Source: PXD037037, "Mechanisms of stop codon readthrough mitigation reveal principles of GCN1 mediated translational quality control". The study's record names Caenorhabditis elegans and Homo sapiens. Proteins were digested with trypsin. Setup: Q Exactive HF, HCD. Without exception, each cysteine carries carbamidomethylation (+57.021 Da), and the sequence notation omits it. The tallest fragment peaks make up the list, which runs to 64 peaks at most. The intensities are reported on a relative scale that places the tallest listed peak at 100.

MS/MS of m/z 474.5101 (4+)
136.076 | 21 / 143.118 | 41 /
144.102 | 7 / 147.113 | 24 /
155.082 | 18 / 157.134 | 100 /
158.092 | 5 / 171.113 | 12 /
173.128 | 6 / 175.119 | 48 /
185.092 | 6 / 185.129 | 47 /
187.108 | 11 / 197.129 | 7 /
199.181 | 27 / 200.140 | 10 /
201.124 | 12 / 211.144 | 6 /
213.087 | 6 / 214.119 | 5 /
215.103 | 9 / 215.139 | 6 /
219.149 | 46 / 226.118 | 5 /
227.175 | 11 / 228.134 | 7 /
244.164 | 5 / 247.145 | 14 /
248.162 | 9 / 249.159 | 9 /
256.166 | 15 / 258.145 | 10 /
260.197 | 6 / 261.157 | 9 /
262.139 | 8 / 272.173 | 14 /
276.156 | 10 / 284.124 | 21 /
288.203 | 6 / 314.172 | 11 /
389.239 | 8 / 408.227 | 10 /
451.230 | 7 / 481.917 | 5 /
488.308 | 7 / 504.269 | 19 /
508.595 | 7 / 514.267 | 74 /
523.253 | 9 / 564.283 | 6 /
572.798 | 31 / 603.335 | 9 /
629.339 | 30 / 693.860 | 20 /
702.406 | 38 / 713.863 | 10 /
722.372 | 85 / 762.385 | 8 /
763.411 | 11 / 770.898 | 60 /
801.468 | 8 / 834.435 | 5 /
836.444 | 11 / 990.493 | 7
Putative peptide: AIAVPGELHGLRTEFER (firm, 99%)
PTMs: none
Theoretical neutral mass: 1894.0061 Da
Share of listed intensity explained: 60%
Cleavages seen: 10 of 16
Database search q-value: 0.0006
Protein: Gamma-glutamyltranspeptidase 1 (C53D5.5, Q9N5V4)
Order not fixed by the main ion series: A1-I2, G10-E14, F15-E16
Fragment matches:
143.118: internal-AV-CO
155.082: internal-PG
157.134: a2
158.092: y1-NH3
171.113: internal-AV
175.119: y1
185.129: b2
197.129: internal-VP
226.118: y3++
256.166: b3
284.124: internal-PGE
451.230: y3
481.917: y12+++
504.269: y8++
514.267: y13+++
564.283: y9-NH3++
572.798: y9++
629.339: y10++
693.860: y11++
713.863: y12-NH3++
722.372: y12++
762.385: y13-NH3++
770.898: y13++
990.493: y8-NH3